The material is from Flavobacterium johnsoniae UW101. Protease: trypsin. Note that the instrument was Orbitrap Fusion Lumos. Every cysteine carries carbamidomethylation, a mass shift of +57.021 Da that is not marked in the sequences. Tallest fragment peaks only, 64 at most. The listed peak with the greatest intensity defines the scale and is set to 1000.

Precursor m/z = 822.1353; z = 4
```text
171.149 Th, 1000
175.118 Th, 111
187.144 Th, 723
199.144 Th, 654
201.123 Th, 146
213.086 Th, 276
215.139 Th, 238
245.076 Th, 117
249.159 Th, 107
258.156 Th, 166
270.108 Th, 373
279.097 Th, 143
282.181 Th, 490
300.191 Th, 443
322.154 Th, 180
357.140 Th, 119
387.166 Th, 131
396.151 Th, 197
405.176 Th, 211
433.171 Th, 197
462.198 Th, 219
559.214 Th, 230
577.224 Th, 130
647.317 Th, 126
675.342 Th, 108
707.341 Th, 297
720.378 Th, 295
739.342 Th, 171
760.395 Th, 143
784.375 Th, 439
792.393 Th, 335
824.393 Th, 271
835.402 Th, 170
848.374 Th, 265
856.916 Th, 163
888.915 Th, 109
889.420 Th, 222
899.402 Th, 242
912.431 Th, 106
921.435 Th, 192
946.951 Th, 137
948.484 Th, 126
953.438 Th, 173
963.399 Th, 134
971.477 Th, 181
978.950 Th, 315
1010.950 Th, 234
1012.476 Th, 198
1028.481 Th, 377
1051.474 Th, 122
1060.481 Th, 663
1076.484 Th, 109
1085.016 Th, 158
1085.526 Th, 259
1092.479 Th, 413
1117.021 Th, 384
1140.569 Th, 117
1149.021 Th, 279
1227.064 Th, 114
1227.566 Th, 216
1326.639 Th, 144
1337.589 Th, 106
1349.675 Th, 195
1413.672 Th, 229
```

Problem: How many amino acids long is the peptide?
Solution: Its length is 29 residues.

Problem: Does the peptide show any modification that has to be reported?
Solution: Yes. What should be reported: oxidation on M25 and oxidation on M28.

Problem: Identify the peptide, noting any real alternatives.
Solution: VVTLSGPDGYIYDEEGISGEKIDHM(+15.99)LEM(+15.99)R [confident]

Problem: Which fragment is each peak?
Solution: 171.149: a2+ | 175.118: y1+ | 199.144: b2+ | 258.156: y2-CH4SO+ | 270.108: int GPD | 282.181: b3-H2O+ | 300.191: b3+ | 322.154: y2+ | 357.140: int SGPD | 433.171: int PDGY | 647.317: y5-CH4SO+ | 707.341: y12-CH4SO++ | 739.342: y12++ | 784.375: y6-CH4SO+ | 792.393: y14-CH4SO++ | 824.393: y14++ | 848.374: y6+ | 856.916: y15-CH4SO++ | 888.915: y15++ | 889.420: y15++ isotope | 899.402: y7-CH4SO+ | 921.435: y16-CH4SO++ | 953.438: y16++ | 963.399: y7+ | 971.477: b10-H2O+ | 978.950: y17-CH4SO++ | 1010.950: y17++ | 1060.481: y18-CH4SO++ | 1076.484: y8+ | 1092.479: y18++ | 1117.021: y19-CH4SO++ | 1149.021: y19++ | 1326.639: y11-CH4SO+ | 1413.672: y12-CH4SO+

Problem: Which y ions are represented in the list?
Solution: y1, y2, y6, y7, y8, y12, y14, y15, y16, y17, y18 and y19.

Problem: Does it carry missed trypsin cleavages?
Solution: 1 in total, after K21.